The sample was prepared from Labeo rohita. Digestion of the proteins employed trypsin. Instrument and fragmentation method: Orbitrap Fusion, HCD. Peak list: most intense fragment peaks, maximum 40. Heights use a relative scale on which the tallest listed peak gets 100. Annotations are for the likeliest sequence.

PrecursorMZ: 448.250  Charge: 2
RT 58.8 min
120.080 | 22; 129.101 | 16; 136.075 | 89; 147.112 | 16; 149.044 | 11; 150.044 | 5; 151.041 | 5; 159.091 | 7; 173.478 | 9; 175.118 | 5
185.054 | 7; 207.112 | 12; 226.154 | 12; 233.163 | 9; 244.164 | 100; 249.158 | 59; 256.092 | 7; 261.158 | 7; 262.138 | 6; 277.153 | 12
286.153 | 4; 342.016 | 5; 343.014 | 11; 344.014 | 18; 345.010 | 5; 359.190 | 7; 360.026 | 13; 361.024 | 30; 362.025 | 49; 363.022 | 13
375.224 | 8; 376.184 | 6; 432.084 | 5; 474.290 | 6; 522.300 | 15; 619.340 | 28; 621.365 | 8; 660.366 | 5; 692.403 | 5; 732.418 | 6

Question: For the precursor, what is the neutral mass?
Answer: Multiplying (m/z − 1.00728) by 2 gives a neutral mass of 894.485 Da.

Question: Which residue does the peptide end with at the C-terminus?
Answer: K, that is, lysine.

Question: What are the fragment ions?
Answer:
m/z 147.11: y1 +K
m/z 244.16: y2 +P
m/z 359.19: y3 +D
m/z 619.34: y5 +FI
m/z 732.42: y6 +I
m/z 277.15: b2 +YI
m/z 129.10: y1-18
m/z 226.15: y2-18
m/z 249.16: a2
m/z 233.16: internal IF-28
m/z 261.16: internal IF
m/z 376.18: internal FID
m/z 120.08: imm F
m/z 136.08: imm Y

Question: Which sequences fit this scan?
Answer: YIFIDPK - very strong, 99%

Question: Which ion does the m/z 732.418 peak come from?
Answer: m/z 732.418 is labelled y6, which refers to the last 6 residues (IFIDPK), charge 1+.

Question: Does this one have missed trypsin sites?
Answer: There are none.